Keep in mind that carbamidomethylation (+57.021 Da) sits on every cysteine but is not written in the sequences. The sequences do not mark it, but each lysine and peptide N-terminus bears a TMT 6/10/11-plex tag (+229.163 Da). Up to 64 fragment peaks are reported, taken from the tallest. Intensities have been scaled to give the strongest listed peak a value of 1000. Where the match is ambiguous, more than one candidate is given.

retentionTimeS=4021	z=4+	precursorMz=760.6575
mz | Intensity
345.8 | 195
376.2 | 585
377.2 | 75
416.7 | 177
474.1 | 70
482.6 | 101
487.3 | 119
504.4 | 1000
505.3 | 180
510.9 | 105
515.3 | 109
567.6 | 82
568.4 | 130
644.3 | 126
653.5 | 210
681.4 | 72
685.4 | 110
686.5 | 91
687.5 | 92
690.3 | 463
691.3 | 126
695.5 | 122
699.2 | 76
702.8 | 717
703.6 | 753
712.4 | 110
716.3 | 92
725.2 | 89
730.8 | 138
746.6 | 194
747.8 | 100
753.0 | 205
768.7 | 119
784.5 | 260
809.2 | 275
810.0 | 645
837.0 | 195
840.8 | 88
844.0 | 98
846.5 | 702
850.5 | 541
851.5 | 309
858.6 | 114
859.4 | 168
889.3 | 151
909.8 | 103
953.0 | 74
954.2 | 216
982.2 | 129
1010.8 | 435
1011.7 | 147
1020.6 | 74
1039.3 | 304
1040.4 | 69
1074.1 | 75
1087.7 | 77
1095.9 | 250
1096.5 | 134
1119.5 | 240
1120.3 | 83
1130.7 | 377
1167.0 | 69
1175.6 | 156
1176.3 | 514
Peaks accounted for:
376.2 y1
504.4 y2
690.3 y3
345.8 y3++
1020.6 y6
510.9 y6++
567.6 y7++
695.5 y9++
753.0 y10++
859.4 y12++
909.8 y13++
953.0 y14++
1095.9 y17++
515.3 b3
703.6 b5
850.5 b6
712.4 b12++
768.7 b13++
954.2 b16++
1010.8 b17++
1039.3 b18++
1119.5 b19++
1175.6 b20++
685.4 b5-H2O
653.5 b11-H2O++
702.8 b12-H2O++
487.3 a3 or y2-NH3
377.2 y1 M+1
505.3 y2 M+1
691.3 y3 M+1
851.5 b6 M+1
ID: SVVSTFPMGSTVLDQQLGCLWQK
Conf.: near certain, 99%
Modified residues: only the fixed ones
Error: +1.1 ppm
Explained intensity: 59%
Source protein: WD repeat-containing protein 1 (WDR1, O75083)
Location: 267-289
Order taken from the database: S1-V3, S4-T5, P7-G9

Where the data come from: Species sampled: Homo sapiens. Conditions of this sample: material: cell line lysate. Peptides were generated by digestion with trypsin. Spectra were recorded on Orbitrap Fusion using CID fragmentation. MS2 resolution: low (0.5 m/z tolerance).